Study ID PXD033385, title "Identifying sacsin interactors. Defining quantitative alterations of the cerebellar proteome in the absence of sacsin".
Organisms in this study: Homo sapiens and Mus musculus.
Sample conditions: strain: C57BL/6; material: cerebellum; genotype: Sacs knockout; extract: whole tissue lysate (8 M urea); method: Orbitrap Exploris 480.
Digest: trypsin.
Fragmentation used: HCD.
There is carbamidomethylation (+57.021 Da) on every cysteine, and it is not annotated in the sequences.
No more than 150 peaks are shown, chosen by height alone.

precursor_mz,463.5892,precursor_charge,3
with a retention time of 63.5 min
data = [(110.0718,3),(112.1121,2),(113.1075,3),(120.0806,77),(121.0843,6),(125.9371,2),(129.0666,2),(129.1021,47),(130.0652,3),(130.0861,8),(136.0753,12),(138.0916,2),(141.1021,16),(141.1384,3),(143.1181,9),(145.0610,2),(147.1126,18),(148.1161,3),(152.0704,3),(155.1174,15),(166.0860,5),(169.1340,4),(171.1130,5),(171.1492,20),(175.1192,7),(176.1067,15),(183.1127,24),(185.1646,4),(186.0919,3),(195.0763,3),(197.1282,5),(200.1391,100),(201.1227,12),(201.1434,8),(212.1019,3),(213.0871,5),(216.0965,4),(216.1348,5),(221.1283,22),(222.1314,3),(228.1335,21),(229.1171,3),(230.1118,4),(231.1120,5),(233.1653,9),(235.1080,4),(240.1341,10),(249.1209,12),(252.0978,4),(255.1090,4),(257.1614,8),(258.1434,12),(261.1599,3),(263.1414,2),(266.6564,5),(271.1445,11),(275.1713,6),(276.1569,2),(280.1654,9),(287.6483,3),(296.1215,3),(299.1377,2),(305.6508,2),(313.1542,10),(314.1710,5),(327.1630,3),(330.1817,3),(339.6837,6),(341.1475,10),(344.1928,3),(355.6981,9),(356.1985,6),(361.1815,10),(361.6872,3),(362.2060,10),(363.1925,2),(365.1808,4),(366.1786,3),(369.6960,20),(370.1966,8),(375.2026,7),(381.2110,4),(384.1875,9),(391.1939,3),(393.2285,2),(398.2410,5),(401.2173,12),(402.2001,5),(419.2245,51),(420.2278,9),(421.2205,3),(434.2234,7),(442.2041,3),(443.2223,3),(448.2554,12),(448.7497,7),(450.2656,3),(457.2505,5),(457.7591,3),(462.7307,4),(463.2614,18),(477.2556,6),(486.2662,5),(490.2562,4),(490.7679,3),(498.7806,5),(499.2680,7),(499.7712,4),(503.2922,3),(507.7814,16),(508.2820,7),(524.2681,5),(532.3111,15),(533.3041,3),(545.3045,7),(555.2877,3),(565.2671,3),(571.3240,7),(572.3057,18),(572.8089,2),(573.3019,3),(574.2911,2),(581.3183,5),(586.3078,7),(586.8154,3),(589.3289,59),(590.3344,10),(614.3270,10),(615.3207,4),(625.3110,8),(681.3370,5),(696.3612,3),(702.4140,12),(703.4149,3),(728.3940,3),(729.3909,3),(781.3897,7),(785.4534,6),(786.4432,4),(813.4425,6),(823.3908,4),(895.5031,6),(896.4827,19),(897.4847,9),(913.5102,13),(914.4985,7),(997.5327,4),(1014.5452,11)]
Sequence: NLFTQT(-18.01)LGLGSQK (0.90)
Theoretical neutral mass: 1387.7460 Da
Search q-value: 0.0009
Organism: Mus musculus
Measured neutral mass: 1387.746 Da
Residues the ladder does not order: N1-L2
Annotation:
y1 147.11
y2 275.17
y2++ 138.09
y3 362.21
y4 419.22
y5 532.31
y5++ 266.66
y6 589.33
y7 702.41
y8 785.45
y8++ 393.23
y9 913.51
y10 1014.55
y10++ 507.78
y11++ 581.32
b2 228.13
b3 375.20
y1-H2O 129.10
y1-NH3 130.09
y2-H2O 257.16
y2-NH3 258.14
y3-H2O 344.19
y4-H2O 401.22
y4-NH3 402.20
y6-H2O 571.32
y6-NH3 572.31
y9-H2O 895.50
y9-NH3 896.48
y9-H2O++ 448.26
y9-NH3++ 448.75
y10-NH3 997.53
y10-H2O++ 498.78
y10-NH3++ 499.27
a2 200.14
LG-CO internal 143.12
GS internal 145.06
T(-18.01)L-CO internal 169.13
LG internal 171.11
T(-18.01)L internal 197.13
QT(-18.01) internal 212.10
SQ internal 216.10
FT-CO internal 221.13
TQ internal 230.11
FT-H2O internal 231.11
LF-CO internal 233.17
FT internal 249.12
LF internal 261.16
Imm-F 120.08
Imm-F 13C 121.08
y1 13C 148.12
a2 13C 201.14
FT-CO internal 13C 222.13
y4 13C 420.23
y10-NH3++ 13C 499.77
y10++ 13C 508.28
y6 13C 590.33
y7 13C 703.41
y9-NH3 13C 897.48